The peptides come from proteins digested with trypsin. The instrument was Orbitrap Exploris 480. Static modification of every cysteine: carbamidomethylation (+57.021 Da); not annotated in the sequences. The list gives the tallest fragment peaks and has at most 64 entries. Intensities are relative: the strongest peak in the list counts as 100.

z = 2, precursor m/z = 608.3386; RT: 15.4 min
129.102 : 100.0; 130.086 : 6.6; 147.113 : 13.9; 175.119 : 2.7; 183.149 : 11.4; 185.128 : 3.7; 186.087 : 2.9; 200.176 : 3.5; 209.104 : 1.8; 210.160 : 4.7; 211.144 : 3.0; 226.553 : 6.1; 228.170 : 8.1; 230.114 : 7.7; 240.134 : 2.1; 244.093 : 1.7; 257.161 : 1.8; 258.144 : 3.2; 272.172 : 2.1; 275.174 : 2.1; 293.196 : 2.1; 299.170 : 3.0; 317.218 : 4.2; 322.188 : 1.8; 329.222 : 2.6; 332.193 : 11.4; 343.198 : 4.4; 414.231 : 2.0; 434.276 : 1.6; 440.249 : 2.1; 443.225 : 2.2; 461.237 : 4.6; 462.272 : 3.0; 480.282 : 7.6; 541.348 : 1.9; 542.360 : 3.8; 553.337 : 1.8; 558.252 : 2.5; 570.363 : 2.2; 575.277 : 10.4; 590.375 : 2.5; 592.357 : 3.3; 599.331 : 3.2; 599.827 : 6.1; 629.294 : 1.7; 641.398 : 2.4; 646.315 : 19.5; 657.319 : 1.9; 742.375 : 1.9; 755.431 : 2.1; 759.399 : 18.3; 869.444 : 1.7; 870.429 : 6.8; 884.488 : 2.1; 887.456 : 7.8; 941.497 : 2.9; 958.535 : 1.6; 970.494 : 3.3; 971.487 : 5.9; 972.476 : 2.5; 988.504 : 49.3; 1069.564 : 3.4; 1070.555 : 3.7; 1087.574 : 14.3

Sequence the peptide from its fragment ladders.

Precursor record: m/z 608.3386 | charge 2+ | neutral mass 1214.663 Da.

Reading the y ions from the C-terminus, with water plus a proton (19.018) as the start:
y1 147.113: +128.095 = K
y2 275.174: +128.061 = Q
y3 332.193: +57.019 = G
y4 461.237: +129.044 = E
y5 575.277: +114.040 = N
y6 646.315: +71.038 = A
y7 759.399: +113.084 = L/I
y8 887.456: +128.057 = Q
y9 988.504: +101.048 = T
y10 1087.574: +99.070 = V
Final y -> MH+: 128.10 = K

b series read N-terminus first; origin at a proton (1.007):
b2 228.170: +227.163 = perhaps K + V (order unknown)
b3 329.222: +101.052 = T
b5 570.363: +241.141 = perhaps L/I + Q (order unknown)
b6 641.398: +71.035 = A
b8 884.488: +243.090 = perhaps D + Q, or E + N, or G + W (order unknown)
b9 941.497: +57.009 = G
b10 1069.564: +128.067 = Q
Difference between MH+ less water and the last b ion: 128.10 = K

Result: KVTQLANEGQK, 1214.662 Da (calculated). Note that the steps do not separate L from I.

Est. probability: 0.99
Marked peaks:
147.11  y(1) +K
275.17  y(2) +Q
332.19  y(3) +G
461.24  y(4) +E
575.28  y(5) +N
646.32  y(6) +A
759.40  y(7) +L
887.46  y(8) +Q
988.50  y(9) +T
1087.57  y(10) +V
228.17  b(2) +KV
329.22  b(3) +T
570.36  b(5) +QL
641.40  b(6) +A
884.49  b(8) +NE
941.50  b(9) +G
1069.56  b(10) +Q
129.10  y(1)-H2O
130.09  y(1)-NH3
257.16  y(2)-H2O
258.14  y(2)-NH3
443.23  y(4)-H2O
558.25  y(5)-NH3
629.29  y(6)-NH3
742.38  y(7)-NH3
869.44  y(8)-H2O
870.43  y(8)-NH3
970.49  y(9)-H2O
971.49  y(9)-NH3
1070.56  y(10)-NH3
210.16  b(2)-H2O
211.14  b(2)-NH3
440.25  b(4)-NH3
553.34  b(5)-NH3
200.18  a(2)
599.33  precursor-H2O 2+
599.83  precursor-NH3 2+
185.13  internal LA
186.09  internal AN
230.11  internal TQ
244.09  internal NE
299.17  internal LAN
343.20  internal TQL
414.23  internal TQLA